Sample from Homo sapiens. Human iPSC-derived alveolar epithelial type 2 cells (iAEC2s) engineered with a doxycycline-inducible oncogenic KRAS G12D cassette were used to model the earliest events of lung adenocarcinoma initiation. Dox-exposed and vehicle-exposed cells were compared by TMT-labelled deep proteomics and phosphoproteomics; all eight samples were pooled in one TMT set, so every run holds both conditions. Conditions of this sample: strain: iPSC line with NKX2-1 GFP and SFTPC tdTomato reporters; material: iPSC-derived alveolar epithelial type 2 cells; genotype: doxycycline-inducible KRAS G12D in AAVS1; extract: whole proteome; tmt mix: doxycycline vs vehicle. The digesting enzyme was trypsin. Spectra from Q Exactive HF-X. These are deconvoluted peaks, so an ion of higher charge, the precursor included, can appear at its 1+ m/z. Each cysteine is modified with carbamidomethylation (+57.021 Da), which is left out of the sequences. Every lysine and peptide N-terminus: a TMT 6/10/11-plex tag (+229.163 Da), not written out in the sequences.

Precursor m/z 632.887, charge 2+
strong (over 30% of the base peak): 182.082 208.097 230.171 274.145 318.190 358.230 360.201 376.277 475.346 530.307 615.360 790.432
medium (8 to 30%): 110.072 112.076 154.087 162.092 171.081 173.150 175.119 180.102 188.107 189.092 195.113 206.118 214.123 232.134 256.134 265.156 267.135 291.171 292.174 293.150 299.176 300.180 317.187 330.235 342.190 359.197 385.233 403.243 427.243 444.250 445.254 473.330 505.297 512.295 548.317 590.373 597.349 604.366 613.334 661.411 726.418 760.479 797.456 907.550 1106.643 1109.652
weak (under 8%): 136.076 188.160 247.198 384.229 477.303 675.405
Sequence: QFVADVK
Confidence: very strong
Lower-ranked matches: none found
Modified residues: only the fixed ones
Molecular formula: C53[13C]8H99N11[15N]2O15
Theoretical neutral mass: 1263.7593 Da
Intensity explained: 29%
Cleavages seen: 6 of 6
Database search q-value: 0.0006
Protein's organism: Homo sapiens
Order not fixed by the main ion series: none
Peaks accounted for:
m/z 230.171: intact tag
m/z 475.346: y2
m/z 358.230: b1
m/z 376.277: y1
m/z 790.432: b5
m/z 505.297: b2
m/z 330.235: a1
m/z 661.411: y4
m/z 604.366: b3
m/z 907.550: y6
m/z 590.373: y3
m/z 760.479: y5
m/z 477.303: a2
m/z 675.405: b4